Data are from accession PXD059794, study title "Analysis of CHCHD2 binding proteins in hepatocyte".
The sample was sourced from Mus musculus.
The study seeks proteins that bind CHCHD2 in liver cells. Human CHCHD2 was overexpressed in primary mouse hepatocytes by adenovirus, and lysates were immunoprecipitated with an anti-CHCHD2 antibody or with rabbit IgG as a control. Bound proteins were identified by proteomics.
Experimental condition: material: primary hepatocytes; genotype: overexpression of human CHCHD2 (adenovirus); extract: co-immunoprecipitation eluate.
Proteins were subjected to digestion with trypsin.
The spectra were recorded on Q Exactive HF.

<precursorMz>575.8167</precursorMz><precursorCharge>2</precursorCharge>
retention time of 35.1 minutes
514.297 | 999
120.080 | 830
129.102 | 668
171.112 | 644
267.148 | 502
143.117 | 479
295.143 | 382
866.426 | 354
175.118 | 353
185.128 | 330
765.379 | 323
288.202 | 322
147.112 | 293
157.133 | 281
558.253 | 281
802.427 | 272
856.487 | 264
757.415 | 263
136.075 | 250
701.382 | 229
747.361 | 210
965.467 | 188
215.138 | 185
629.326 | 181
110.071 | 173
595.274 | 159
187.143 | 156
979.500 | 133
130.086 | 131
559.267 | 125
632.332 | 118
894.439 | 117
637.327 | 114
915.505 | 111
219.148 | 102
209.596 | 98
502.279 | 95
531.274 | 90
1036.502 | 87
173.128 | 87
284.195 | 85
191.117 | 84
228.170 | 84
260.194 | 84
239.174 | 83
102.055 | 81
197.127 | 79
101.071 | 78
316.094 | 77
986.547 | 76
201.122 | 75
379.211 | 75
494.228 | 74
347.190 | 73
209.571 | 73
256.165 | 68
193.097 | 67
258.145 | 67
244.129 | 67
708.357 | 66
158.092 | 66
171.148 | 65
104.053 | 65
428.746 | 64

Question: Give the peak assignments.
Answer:
* 175.118 = y1
* 288.202 = y2
* 514.297 = y4
* 629.326 = y5
* 757.415 = y6
* 379.211 = y6 2+
* 856.487 = y7
* 428.746 = y7 2+
* 502.279 = y8 2+
* 295.143 = b2
* 637.327 = b5
* 158.092 = y1-NH3
* 267.148 = a2
* 102.055 = Imm-E
* 120.080 = Imm-F

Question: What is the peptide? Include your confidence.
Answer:
* FFVKDPEIR [very strong, 99%]

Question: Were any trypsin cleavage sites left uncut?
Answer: 1 missed: after K4.

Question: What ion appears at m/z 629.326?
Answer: Ion y5 is the peak at m/z 629.326: the last 5 residues (DPEIR), charge 1+.

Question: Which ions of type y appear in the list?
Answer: y1, y2, y4, y5, y6, y7 and y8.

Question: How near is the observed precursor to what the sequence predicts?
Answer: From the calculated m/z, 575.8164, an error of +0.5 ppm follows.